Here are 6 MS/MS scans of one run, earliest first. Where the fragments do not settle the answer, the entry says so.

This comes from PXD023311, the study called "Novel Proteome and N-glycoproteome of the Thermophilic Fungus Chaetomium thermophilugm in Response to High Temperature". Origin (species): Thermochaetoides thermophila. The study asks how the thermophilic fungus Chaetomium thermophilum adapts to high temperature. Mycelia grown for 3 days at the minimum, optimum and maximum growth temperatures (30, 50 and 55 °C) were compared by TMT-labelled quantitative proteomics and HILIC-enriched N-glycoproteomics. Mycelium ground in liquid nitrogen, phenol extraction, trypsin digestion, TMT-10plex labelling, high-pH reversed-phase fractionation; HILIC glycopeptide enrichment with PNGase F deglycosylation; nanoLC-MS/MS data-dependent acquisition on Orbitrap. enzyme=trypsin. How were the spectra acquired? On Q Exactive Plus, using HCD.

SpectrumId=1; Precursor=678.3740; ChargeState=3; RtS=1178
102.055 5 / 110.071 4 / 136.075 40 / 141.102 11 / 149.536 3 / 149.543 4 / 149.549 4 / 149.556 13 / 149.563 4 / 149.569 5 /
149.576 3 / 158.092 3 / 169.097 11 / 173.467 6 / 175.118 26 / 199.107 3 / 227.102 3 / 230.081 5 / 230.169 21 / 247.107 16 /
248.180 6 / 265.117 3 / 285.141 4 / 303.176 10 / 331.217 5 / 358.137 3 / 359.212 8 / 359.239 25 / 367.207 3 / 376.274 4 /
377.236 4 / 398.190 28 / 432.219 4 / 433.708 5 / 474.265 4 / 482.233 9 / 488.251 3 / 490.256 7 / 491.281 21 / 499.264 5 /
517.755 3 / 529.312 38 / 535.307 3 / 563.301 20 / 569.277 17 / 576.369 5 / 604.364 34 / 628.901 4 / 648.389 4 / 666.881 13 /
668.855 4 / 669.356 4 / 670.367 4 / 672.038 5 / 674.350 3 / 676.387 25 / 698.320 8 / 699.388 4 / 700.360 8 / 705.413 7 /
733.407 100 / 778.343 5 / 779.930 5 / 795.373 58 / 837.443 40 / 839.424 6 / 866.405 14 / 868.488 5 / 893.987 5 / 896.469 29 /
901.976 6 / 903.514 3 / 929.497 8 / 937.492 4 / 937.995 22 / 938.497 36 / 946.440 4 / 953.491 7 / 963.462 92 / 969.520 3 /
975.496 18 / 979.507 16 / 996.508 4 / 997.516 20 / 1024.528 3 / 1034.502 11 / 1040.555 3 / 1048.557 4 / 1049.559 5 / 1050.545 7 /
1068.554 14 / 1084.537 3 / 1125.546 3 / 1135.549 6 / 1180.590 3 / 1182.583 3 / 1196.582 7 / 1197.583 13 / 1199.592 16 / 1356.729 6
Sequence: [TMT6plex]-EGFIPSDK[TMT6plex]PEDIAR at M+1
Assignment confidence: 0.99
Other contenders: n/a
Intensity explained: 25%; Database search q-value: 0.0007; Protein: SEC7 domain-containing protein (CTHT_0032010, G0S4X5); Species: Chaetomium thermophilum; Neutral mass: 2032.100 Da (M+1 peak)
Peak annotations:
175.12,y1
359.24,y3
474.27,y4
700.36,y6
529.31,y7++
1356.73,y10
359.21,b1
563.30,b3
676.39,b4
975.50,b7
666.88,b8++
779.93,b10++
837.44,b11++
893.99,b12++
929.50,b13++
158.09,y1-NH3
331.22,a1
535.31,a3
648.39,a4
672.04,parent-H2O+++
699.39,DK[TMT6plex]PE internal
102.06,immonium E
230.17,whole tag

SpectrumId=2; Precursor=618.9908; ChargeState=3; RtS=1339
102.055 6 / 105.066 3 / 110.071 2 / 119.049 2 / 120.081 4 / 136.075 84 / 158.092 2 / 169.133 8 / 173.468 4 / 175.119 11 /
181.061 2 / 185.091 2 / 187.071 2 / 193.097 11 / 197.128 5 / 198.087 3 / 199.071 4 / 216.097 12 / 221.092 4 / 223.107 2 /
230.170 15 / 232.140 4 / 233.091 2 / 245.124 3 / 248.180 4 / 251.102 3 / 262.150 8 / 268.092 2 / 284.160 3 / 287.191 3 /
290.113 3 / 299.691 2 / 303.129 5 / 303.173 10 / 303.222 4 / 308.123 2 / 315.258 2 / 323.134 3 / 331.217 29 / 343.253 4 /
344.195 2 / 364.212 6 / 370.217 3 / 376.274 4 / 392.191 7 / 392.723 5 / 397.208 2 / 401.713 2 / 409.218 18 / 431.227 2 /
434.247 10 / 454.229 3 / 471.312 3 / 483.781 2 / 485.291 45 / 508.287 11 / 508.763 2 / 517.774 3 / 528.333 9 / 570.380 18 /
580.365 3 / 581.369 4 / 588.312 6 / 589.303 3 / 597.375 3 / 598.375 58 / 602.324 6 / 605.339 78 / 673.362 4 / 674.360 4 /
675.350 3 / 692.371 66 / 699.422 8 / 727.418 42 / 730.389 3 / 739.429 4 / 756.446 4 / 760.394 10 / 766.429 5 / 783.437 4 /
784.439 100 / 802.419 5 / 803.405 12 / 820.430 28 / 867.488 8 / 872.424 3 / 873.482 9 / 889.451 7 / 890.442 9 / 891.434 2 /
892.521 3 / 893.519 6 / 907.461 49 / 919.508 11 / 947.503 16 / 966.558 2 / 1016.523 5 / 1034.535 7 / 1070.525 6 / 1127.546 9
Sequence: [TMT6plex]-TPGLEGYSQSPVFSR at M+1
Assignment confidence: 0.99
Other contenders: n/a
Intensity explained: 85%; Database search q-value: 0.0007; Protein: Chromatin modification-related protein EAF6 (CTHT_0056650, G0SCB7); Species: Chaetomium thermophilum; Neutral mass: 1853.951 Da (M+1 peak)
Peak annotations:
175.12,y1
262.15,y2
409.22,y3
508.29,y4
605.34,y5
303.17,y5++
692.37,y6
820.43,y7
907.46,y8
1070.53,y9
1127.55,y10
331.22,b1
485.29,b3
598.38,b4
727.42,b5
784.44,b6
947.50,b7
1034.54,b8
158.09,y1-NH3
245.12,y2-NH3
392.19,y3-NH3
588.31,y5-NH3
674.36,y6-H2O
675.35,y6-NH3
802.42,y7-H2O
803.41,y7-NH3
401.71,y7-H2O++
889.45,y8-H2O
890.44,y8-NH3
580.37,b4-H2O
766.43,b6-H2O
1016.52,b8-H2O
303.22,a1
570.38,a4
699.42,a5
756.45,a6
919.51,a7
169.13,PV-CO internal
185.09,SP internal
187.07,EG internal
193.10,GY-CO internal
197.13,PV internal
198.09,SQ-H2O internal
216.10,SQ internal
221.09,GY internal
223.11,YS-CO internal
233.09,YS-H2O internal
251.10,YS internal
284.16,SPV internal
290.11,GYS-H2O internal
303.13,SQS internal
308.12,GYS internal
344.20,PVF internal
397.21,PGLE internal
431.23,SPVF internal
454.23,PGLEG internal
102.06,immonium E
120.08,immonium F
136.08,immonium Y
230.17,whole tag
581.37,b4-H2O isotope

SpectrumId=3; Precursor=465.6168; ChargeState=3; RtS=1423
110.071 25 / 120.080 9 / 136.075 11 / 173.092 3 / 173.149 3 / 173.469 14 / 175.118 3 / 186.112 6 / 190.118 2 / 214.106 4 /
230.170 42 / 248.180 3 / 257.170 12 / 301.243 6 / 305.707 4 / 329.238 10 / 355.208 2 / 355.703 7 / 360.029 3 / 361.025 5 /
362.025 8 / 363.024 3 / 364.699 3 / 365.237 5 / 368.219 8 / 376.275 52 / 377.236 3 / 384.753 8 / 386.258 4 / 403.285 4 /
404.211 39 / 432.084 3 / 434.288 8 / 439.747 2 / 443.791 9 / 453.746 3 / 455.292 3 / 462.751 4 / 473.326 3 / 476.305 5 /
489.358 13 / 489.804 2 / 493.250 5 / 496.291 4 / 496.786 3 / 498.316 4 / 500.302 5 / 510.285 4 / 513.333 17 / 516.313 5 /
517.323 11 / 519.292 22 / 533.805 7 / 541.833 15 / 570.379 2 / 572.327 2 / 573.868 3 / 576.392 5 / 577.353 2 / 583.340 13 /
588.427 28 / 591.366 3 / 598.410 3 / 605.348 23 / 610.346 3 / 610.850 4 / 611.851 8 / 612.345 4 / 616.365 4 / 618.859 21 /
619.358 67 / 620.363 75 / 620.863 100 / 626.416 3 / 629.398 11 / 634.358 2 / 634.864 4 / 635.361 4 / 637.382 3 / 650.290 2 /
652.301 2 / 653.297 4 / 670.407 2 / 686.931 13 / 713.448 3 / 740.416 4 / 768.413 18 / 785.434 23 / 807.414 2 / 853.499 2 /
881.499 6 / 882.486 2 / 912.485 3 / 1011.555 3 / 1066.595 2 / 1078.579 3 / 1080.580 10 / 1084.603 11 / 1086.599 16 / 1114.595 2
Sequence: [TMT6plex]-VGNLGDVIK[TMT6plex] with a sodium ion in place of a proton (+21.982 Da); the site is not settled
Assignment confidence: 0.40
Other contenders: n/a
Neutral mass: 1393.829 Da
Peak annotations:
376.28,y1
489.36,y2
588.43,y3
1066.60,y8
533.81,y8++
329.24,b1
386.26,b2
500.30,b3
670.41,b5
807.41,b6
496.29,y7-H2O++
496.79,y7-NH3++
301.24,a1
230.17,whole tag

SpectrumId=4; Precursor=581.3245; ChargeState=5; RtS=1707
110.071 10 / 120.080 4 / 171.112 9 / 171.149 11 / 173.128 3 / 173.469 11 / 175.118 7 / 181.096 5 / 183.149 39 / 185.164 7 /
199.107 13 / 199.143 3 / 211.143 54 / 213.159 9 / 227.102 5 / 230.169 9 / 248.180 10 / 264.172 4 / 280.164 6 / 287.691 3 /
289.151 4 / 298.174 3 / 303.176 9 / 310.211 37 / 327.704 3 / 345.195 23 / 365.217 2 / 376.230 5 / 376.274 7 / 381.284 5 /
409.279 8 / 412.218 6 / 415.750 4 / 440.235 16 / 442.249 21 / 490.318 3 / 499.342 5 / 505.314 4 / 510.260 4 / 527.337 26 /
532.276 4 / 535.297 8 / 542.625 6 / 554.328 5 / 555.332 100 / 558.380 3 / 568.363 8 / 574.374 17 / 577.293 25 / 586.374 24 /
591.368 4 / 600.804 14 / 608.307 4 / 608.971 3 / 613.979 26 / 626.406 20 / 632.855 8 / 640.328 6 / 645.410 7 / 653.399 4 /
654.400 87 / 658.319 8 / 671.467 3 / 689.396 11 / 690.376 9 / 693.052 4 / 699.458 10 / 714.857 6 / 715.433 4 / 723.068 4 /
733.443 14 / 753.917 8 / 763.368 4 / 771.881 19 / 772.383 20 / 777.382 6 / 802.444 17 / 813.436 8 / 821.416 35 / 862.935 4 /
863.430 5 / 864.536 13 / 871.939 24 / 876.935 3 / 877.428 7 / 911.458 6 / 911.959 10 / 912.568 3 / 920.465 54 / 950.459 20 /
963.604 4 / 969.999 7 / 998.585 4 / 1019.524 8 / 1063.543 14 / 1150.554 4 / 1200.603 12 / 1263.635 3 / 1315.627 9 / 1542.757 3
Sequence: [TMT6plex]-DPLVPLVVPTVNLDHLEMIHHQR at M+1
Assignment confidence: 0.99
Other contenders: n/a
Intensity explained: 77%; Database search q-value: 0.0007; Protein: Aspartate-semialdehyde dehydrogenase (CTHT_0014710, G0S1T1); Species: Chaetomium thermophilum; Neutral mass: 2901.586 Da (M+1 peak)
Peak annotations:
175.12,y1
303.18,y2
440.24,y3
577.29,y4
289.15,y4++
690.38,y5
821.42,y6
950.46,y7
1063.54,y8
532.28,y8++
1200.60,y9
600.80,y9++
1315.63,y10
658.32,y10++
714.86,y11++
1542.76,y12
771.88,y12++
871.94,y14++
920.47,y15++
613.98,y15+++
970.00,y16++
1019.52,y17++
345.20,b1
442.25,b2
555.33,b3
654.40,b4
864.54,b6
963.60,b7
763.37,y12-NH3++
862.94,y14-H2O++
863.43,y14-NH3++
911.46,y15-H2O++
911.96,y15-NH3++
733.44,b5-H2O
527.34,a3
626.41,a4
171.11,PT-CO internal
171.15,VV-CO internal
181.10,PT-H2O internal
183.15,PL-CO internal
185.16,LV-CO internal
199.11,PT internal
199.14,VV internal
211.14,PL internal
213.16,LV internal
280.16,VPT-H2O internal
298.17,VPT internal
310.21,PLV internal
409.28,VPLV internal
412.22,PTVN internal
640.33,PTVNLD internal
110.07,immonium H
230.17,whole tag
772.38,y12++ isotope

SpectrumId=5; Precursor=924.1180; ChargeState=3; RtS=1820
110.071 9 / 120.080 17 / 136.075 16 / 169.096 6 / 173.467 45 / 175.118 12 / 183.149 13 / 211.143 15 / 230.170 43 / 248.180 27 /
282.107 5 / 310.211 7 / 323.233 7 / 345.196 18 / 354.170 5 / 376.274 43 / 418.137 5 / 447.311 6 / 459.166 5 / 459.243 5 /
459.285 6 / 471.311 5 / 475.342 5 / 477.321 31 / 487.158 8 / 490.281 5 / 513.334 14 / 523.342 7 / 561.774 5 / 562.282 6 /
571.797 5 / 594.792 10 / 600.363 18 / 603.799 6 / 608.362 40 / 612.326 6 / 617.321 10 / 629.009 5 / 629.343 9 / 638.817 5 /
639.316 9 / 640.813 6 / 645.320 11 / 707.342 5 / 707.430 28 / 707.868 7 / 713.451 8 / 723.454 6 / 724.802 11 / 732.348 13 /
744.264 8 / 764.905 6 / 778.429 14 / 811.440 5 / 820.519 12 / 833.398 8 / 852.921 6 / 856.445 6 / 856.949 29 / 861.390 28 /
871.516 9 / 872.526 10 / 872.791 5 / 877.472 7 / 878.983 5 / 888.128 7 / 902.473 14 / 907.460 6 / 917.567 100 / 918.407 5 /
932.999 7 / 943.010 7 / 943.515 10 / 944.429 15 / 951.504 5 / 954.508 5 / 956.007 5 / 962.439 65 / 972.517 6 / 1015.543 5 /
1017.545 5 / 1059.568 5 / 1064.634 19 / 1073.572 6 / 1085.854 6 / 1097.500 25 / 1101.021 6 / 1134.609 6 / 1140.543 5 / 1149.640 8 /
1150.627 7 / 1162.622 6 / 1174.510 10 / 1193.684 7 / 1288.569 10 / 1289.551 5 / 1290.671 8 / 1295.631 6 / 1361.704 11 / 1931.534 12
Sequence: [TMT6plex]-N[Deamidated]GGWSETPDNC[Carbamidomethyl]QEFPLVMTK[TMT6plex] at M+1
Assignment confidence: 0.90
Other contenders: n/a
Intensity explained: 47%; Protein: Transcription initiation factor IIF subunit alpha-like protein (CTHT_0029340, G0S846); Species: Chaetomium thermophilum; Neutral mass: 2769.332 Da (M+1 peak)
Peak annotations:
376.27,y1
477.32,y2
608.36,y3
707.43,y4
820.52,y5
917.57,y6
459.29,y6++
1064.63,y7
1193.68,y8
345.20,b1
459.24,b3
645.32,b4
732.35,b5
861.39,b6
962.44,b7
1174.51,b9
1288.57,b10
944.43,b7-H2O
617.32,a4
833.40,a6
310.21,PLV internal
418.14,C[Carbamidomethyl]QE internal
487.16,PDNC[Carbamidomethyl] internal
744.26,PDNC[Carbamidomethyl]QE internal
120.08,immonium F
230.17,whole tag

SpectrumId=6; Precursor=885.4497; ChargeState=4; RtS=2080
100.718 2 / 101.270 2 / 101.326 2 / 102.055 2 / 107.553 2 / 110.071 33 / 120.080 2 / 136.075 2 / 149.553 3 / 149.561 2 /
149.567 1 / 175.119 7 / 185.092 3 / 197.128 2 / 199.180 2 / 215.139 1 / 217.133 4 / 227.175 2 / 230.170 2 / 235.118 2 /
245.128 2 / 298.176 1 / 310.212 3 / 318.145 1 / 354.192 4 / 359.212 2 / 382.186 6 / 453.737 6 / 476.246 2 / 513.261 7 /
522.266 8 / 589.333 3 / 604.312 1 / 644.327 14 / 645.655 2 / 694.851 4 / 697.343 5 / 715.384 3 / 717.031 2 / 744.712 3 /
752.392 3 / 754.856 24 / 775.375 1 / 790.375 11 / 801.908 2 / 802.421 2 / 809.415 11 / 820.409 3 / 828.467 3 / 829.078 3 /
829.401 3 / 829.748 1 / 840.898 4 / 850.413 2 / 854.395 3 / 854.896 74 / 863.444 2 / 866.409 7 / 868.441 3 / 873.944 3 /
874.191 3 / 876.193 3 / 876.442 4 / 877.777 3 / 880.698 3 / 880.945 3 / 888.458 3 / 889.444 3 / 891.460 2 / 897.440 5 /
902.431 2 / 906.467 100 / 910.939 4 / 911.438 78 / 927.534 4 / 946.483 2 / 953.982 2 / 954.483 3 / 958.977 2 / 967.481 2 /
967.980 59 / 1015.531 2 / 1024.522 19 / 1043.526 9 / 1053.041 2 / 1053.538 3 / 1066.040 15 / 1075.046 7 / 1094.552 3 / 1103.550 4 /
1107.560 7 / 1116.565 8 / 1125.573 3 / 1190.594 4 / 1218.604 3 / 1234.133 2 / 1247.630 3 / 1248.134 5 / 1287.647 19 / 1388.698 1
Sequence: [TMT6plex]-EGSTFDRELEDAEIIITTPFHPGYLTAER at M+2
Assignment confidence: 0.99
Other contenders: n/a
Intensity explained: 82%; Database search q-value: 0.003; Protein: Formate dehydrogenase (FDH, G0SGU4); Species: Chaetomium thermophilum; Neutral mass: 3537.770 Da (M+2 peak)
Peak annotations:
175.12,y1
476.25,y4
589.33,y5
752.39,y6
809.42,y7
906.47,y8
453.74,y8++
1043.53,y9
522.27,y9++
1190.59,y10
1287.65,y11
644.33,y11++
1388.70,y12
694.85,y12++
359.21,b1
604.31,b4
866.41,b6
697.34,b10++
754.86,b11++
790.38,b12++
854.90,b13++
911.44,b14++
967.98,b15++
1024.52,b16++
1075.05,b17++
1125.57,b18++
1247.63,b20++
877.78,b21+++
888.46,y8-H2O
889.44,y8-NH3
513.26,y9-H2O++
902.43,b14-H2O++
958.98,b15-H2O++
1066.04,b17-H2O++
1116.57,b18-H2O++
880.70,parent-NH3++++
197.13,IT-H2O internal
199.18,II-CO internal
215.14,IT internal
217.13,PF-CO internal
227.18,II internal
235.12,HP internal
245.13,PF internal
318.15,PGY internal
382.19,PFH internal
102.06,immonium E
110.07,immonium H
120.08,immonium F
136.08,immonium Y
230.17,whole tag
880.95,parent-NH3++++ isotope
1248.13,b20++ isotope